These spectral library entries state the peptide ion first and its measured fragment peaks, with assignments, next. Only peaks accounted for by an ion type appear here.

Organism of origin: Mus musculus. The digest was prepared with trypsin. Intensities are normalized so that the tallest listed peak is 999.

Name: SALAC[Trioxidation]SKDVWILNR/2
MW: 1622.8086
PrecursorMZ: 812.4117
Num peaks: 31
131.082 71 a2+
159.076 187 b2+
159.091 55 W immonium
175.119 236 y1+
185.129 51 internal-AL
216.134 75 internal-SK
254.149 60 b3-H2O+
256.165 80 internal-ALA
272.132 54 y2-NH3+
272.161 441 b3+
289.161 340 y2+
315.202 54 a4+
343.197 267 b4+
367.127 58 internal-C[Trioxidation]SK
385.222 85 y3-NH3+
402.246 857 y3+
430.226 46 internal-SKDV
482.156 175 internal-C[Trioxidation]SKD
515.329 591 y4+
522.302 294 y8++
565.819 394 y9++
581.221 120 b6+
641.317 105 y10++
701.409 999 y5+
800.476 333 y6+
824.345 52 b8+
915.503 630 y7+
1043.598 332 y8+
1130.633 346 y9+
1281.624 207 y10+
1352.668 74 y11+
Probability: 90%

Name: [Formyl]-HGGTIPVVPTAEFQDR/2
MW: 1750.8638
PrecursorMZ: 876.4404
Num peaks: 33
102.055 20 E immonium
110.072 112 H immonium
138.066 18 a1+
166.061 87 b1+
169.133 20 internal-PV-CO
175.119 142 y1+
183.149 21 internal-IP-CO
195.087 27 a2+
197.129 43 internal-PV
211.143 21 internal-IP
223.082 82 b2+
252.109 101 a3+
262.092 25 b3-H2O+
280.104 112 b3+
296.197 27 internal-PVV
353.154 48 a4+
363.141 703 b4-H2O+
381.151 496 b4+
399.186 22 internal-PTAE
466.242 98 a5+
476.224 340 b5-H2O+
494.235 160 b5+
565.269 54 y4+
573.277 17 b6-H2O+
690.356 40 b7+
867.429 49 precursor-H2O++
946.425 25 y8-NH3+
963.452 341 y8+
1062.520 93 y9+
1161.583 47 y10+
1241.625 29 y11-NH3+
1258.642 999 y11+
1472.777 21 y13+
Probability: 90%